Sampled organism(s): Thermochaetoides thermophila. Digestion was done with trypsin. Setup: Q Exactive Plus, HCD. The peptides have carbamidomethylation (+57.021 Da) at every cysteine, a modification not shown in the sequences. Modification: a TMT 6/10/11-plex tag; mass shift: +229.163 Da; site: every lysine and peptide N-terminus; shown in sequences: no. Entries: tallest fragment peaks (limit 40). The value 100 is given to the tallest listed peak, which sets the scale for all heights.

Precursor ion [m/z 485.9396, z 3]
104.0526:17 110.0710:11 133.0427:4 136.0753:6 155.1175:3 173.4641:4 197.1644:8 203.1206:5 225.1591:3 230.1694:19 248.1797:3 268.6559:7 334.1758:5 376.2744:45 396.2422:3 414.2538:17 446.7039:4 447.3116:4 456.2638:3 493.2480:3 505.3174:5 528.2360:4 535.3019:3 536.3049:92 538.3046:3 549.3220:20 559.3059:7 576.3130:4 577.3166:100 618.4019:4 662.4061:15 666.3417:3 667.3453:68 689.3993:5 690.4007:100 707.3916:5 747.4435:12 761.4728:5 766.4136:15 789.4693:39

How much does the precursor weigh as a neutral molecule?
Multiplying (m/z − 1.00728) by 3 gives a neutral mass of 1454.797 Da.

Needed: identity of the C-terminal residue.
Lysine, i.e. K.

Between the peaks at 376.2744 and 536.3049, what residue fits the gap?
Gap: 160.0305 | Match: cysteine (C) with carbamidomethylation | Residue mass: 160.0306

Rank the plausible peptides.
PSYIVMCK
Confidence: 99%
Alternative assignments: none

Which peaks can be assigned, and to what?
{"b3": 577.3166, "b4": 690.4007, "y2": 536.3049, "y3": 667.3453, "y1": 376.2744, "b5": 789.4693, "a3": 549.3220, "whole tag": 230.1694, "b2": 414.2538, "imm. M": 104.0526, "y4": 766.4136, "a4": 662.4061, "y2++": 268.6559, "b3-H2O": 559.3059, "imm. Y": 136.0753, "a5": 761.4728, "y3++": 334.1758, "imm. C(cam)": 133.0427, "b2-H2O": 396.2422}